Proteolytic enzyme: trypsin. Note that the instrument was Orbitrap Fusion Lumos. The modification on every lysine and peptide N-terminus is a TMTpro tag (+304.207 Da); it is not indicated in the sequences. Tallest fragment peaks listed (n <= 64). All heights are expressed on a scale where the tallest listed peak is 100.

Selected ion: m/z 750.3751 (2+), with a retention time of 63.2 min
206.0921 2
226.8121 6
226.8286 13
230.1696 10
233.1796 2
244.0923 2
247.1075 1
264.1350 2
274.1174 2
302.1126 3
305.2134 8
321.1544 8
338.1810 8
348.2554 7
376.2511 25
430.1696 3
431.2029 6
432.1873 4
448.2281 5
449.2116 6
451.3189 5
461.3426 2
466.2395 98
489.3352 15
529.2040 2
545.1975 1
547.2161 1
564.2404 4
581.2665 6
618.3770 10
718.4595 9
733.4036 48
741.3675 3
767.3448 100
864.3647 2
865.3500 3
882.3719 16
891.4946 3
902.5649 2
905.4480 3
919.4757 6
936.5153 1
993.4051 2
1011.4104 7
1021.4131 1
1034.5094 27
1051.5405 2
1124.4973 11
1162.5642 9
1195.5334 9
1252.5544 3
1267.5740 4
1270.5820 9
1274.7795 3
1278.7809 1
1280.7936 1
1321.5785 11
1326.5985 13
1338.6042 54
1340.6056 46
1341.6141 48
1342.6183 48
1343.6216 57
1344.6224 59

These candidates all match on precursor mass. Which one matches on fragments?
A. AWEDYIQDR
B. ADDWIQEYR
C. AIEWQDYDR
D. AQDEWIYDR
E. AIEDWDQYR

Chosen: E (AIEDWDQYR). Matches among the b and y ions: 2 for A, 4 for B, 6 for C, 2 for D and 14 for E.

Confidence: near certain, 99%
Fragment assignments: 244.0923 = int. DQ, 274.1174 = int. DW-CO, 302.1126 = int. DW, 305.2134 = cleaved tag, 321.1544 = y(2)-NH3, 338.1810 = y(2), 348.2554 = a(1), 376.2511 = b(1), 430.1696 = int. WDQ, 448.2281 = y(3)-H2O, 449.2116 = y(3)-NH3, 461.3426 = a(2), 466.2395 = y(3), 489.3352 = b(2), 545.1975 = int. DWDQ, 564.2404 = y(4)-NH3, 581.2665 = y(4), 618.3770 = b(3), 733.4036 = b(4), 741.3675 = precursor-H2O^2, 767.3448 = y(5), 864.3647 = y(6)-H2O, 865.3500 = y(6)-NH3, 882.3719 = y(6), 919.4757 = b(5), 993.4051 = y(7)-H2O, 1011.4104 = y(7), 1034.5094 = b(6), 1124.4973 = y(8), 1162.5642 = b(7)